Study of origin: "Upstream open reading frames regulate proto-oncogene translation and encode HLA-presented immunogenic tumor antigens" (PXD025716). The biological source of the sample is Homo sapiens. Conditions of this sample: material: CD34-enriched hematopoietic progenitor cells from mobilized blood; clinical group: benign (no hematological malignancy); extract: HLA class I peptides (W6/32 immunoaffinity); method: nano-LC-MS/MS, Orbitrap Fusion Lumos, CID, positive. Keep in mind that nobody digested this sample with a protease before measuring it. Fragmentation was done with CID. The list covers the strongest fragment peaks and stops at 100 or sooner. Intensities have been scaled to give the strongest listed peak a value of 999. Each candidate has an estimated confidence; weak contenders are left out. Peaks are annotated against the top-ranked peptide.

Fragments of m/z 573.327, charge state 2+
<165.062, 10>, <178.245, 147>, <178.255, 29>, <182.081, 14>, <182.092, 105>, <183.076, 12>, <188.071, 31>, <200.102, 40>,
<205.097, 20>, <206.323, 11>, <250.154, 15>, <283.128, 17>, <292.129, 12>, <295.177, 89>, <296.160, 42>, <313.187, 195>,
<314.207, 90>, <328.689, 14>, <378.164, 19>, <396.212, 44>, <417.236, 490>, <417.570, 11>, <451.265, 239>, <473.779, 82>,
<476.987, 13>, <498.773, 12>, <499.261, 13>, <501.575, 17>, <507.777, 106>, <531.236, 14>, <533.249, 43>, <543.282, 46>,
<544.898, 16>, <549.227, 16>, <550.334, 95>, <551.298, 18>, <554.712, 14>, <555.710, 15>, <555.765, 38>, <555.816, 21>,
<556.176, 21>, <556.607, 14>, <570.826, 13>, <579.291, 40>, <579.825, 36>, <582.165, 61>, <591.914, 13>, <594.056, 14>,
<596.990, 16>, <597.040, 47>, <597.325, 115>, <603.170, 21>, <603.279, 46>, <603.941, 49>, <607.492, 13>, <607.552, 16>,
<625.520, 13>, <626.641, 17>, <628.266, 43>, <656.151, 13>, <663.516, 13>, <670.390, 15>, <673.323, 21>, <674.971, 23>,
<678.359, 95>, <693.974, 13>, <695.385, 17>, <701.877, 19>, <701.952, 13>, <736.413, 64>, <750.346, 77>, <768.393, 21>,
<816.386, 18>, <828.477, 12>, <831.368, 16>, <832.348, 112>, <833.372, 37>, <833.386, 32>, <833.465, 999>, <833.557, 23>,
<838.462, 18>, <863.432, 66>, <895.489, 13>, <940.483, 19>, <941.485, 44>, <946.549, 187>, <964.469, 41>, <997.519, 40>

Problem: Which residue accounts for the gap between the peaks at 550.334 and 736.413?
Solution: Measured gap 186.079 versus residue mass 186.079: a match to tryptophan (W).

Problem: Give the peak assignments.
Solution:
451.265,y3 +RYI
550.334,y4 +V
736.413,y5 +W
833.465,y6 +P
417.236,y6++
946.549,y7 +L
473.779,y7++
200.102,b2 +QA
313.187,b3 +L
695.385,b6 +PWV
507.777,b8++ +RY
182.092,b2-H2O
183.076,b2-NH3
295.177,b3-H2O
296.160,b3-NH3
579.291,b5-NH3
678.359,b6-NH3
997.519,b8-NH3
498.773,b8-H2O++
499.261,b8-NH3++

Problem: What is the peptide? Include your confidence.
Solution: QALPWVRYI
Est. probability: 99%
Likely co-fragmented peptide: YVDPQFLTY (2+, m/z 573.28): y1 182.081, y2 283.128, b3 378.164, y3 396.212, y4 543.282, b5 603.279, b6 750.346, y6 768.393, b7 863.432